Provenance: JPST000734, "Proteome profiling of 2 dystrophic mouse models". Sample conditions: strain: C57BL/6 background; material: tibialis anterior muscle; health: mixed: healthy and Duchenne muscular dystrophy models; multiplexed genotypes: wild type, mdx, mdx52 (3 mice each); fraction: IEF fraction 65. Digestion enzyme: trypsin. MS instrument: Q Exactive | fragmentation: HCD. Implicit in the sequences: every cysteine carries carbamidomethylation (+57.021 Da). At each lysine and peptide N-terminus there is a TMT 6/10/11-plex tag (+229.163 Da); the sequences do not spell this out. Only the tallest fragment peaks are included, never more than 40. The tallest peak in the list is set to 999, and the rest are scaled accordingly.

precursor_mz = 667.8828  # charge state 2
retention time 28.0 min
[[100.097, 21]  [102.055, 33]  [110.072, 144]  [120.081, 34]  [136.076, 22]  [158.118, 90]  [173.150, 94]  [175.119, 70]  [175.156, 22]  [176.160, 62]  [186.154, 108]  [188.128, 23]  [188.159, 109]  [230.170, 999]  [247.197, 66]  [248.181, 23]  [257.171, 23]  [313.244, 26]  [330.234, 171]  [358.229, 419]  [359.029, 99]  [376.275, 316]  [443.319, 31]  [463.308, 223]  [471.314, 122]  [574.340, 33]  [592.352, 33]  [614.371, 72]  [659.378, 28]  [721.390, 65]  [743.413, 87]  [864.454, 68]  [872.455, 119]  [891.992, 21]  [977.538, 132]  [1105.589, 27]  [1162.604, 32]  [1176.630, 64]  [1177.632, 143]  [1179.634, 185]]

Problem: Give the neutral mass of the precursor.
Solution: Result 1333.751 Da; calc: (m/z − 1.00728) × 2.

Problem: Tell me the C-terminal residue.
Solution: Lysine, i.e. K.

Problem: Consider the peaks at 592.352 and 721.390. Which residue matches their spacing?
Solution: The residue matching the gap of 129.038 is glutamate (E), residue mass 129.043.

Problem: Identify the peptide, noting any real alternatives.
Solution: QLE(me)EESK
Match probability: 90%
Next best: none

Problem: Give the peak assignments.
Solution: {"imm. E": 102.055, "intact tag": 230.170, "a1+": 330.234, "b1+": 358.229, "y1+": 376.275, "a2+": 443.319, "y2+": 463.308, "b2+": 471.314, "y3-H2O+": 574.340, "y3+": 592.352, "b3+": 614.371, "y4+": 721.390, "b4+": 743.413, "y5+": 864.454, "b5+": 872.455, "y6+": 977.538}